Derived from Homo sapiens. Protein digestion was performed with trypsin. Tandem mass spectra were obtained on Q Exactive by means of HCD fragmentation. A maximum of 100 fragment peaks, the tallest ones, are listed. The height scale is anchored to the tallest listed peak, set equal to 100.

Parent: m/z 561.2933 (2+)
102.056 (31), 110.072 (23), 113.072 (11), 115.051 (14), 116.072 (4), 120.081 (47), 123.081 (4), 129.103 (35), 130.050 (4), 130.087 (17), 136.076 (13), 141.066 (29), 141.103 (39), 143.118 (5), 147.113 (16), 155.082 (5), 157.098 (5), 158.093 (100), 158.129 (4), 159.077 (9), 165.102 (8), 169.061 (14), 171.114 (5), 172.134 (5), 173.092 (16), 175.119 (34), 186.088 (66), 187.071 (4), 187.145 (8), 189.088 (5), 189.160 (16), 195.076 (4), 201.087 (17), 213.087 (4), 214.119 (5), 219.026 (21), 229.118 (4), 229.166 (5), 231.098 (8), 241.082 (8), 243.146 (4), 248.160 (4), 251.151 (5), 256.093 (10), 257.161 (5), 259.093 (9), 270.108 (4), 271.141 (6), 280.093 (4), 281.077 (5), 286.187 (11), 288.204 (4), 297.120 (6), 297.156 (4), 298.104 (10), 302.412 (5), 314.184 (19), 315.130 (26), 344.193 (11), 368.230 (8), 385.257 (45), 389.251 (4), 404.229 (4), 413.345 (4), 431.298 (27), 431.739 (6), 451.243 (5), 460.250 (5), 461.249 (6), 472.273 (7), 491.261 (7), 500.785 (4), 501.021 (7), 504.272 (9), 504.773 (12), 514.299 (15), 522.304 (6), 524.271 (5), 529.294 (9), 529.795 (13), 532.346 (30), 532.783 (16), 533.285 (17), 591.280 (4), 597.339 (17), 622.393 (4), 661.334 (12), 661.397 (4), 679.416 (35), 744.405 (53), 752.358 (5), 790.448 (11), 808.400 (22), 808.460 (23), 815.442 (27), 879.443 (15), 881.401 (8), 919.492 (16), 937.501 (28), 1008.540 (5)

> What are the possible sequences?
K(+114.04)AFM(+15.99)EPLR
Certainty: 99%

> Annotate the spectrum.
imm E (102.056), imm F (120.081), y1-NH3+ (158.093), y1+ (175.119), a2+ (286.187), y2+ (288.204), b2-NH3+ (297.156), b2+ (314.184), y3-NH3+ (368.230), y3+ (385.257), b3+ (461.249), y4+ (514.299), precursor-CH4SO++ (529.294), y5-CH4SO+ (597.339), y5+ (661.334), y6-CH4SO+ (744.405), y6+ (808.400), y7-CH4SO+ (815.442), y7+ (879.443)